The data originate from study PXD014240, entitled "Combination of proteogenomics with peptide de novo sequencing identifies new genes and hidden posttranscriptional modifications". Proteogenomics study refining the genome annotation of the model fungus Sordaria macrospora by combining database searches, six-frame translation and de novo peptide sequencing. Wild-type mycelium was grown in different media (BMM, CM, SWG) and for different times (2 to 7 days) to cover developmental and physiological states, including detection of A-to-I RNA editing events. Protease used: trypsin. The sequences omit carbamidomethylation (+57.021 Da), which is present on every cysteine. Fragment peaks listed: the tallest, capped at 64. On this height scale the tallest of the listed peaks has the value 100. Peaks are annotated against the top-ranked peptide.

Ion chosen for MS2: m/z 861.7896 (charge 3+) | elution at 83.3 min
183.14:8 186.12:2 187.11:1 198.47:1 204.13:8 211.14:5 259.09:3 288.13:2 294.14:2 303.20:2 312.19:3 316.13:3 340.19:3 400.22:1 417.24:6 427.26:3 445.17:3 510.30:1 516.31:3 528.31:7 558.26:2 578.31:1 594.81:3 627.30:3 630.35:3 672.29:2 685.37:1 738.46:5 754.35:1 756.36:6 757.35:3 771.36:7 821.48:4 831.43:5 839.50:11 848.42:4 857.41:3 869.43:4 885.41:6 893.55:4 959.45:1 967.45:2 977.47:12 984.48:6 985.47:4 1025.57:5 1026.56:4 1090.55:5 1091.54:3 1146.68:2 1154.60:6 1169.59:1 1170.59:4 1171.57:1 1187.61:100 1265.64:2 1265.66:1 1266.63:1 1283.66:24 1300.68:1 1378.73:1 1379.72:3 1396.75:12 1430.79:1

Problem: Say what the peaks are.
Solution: 204.13 y2, 303.20 y3, 417.24 y4, 516.31 y5, 630.35 y6, 848.42 y7, 977.47 y8, 1090.55 y9, 1187.61 y10, 1300.68 y11, 427.26 b4, 528.31 b5, 738.46 b7, 839.50 b8, 1025.57 b9, 1154.60 b10, 1283.66 b11, 1396.75 b12, 186.12 y2-H2O, 187.11 y2-NH3, 400.22 y4-NH3, 959.45 y8-H2O, 1169.59 y10-H2O, 1170.59 y10-NH3, 510.30 b5-H2O, 821.48 b8-H2O, 1265.64 b11-H2O, 1266.63 b11-NH3, 1378.73 b12-H2O, 1379.72 b12-NH3, 211.14 internal PL, 259.09 internal EE, 288.13 internal TW, 312.19 internal LTP, 316.13 internal WE, 340.19 internal EIP, 445.17 internal WEE, 558.26 internal WEEI, 672.29 internal PLEW(diox)N, 756.36 internal PLTWEE

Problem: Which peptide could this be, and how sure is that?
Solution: KQGLTPLTWEEIPLEW(diox)NVNVGK
How sure: 0.90

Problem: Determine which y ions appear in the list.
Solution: y2, y3, y4, y5, y6, y7, y8, y9, y10 and y11.

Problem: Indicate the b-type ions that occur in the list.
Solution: b4, b5, b7, b8, b9, b10, b11 and b12.

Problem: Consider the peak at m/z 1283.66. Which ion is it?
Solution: You are looking at b11 at m/z 1283.66, which corresponds to the first 11 residues (KQGLTPLTWEE), charge 1+.